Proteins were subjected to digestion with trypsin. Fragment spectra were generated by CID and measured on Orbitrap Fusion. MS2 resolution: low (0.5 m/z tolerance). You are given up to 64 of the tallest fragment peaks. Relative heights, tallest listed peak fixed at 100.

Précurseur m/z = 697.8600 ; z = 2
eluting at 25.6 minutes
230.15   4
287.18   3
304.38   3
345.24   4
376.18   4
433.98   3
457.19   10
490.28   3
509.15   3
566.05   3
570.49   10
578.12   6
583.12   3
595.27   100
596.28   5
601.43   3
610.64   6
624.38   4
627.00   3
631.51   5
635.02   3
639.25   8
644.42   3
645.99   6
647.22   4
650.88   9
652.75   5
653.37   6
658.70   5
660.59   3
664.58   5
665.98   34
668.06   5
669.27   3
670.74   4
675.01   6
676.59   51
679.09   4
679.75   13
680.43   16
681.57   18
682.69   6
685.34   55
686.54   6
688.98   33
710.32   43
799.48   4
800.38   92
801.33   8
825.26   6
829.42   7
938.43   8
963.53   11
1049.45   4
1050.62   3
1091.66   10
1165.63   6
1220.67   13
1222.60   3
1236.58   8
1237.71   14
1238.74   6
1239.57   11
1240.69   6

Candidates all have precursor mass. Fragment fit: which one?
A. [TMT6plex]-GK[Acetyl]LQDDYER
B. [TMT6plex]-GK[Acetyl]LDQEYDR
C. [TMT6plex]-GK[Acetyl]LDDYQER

C, sequence [TMT6plex]-GK[Acetyl]LDDYQER. Matched fragment ions of the b and y series: 9 for A, 9 for B and 14 for C.

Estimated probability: 99%
Labelled peaks:
* 595.27 = y4
* 710.32 = y5
* 825.26 = y6
* 938.43 = y7
* 457.19 = b2
* 570.49 = b3
* 685.34 = b4
* 800.38 = b5
* 963.53 = b6
* 1091.66 = b7
* 1220.67 = b8
* 688.98 = precursor-H2O++
* 596.28 = y4 isotope
* 801.33 = b5 isotope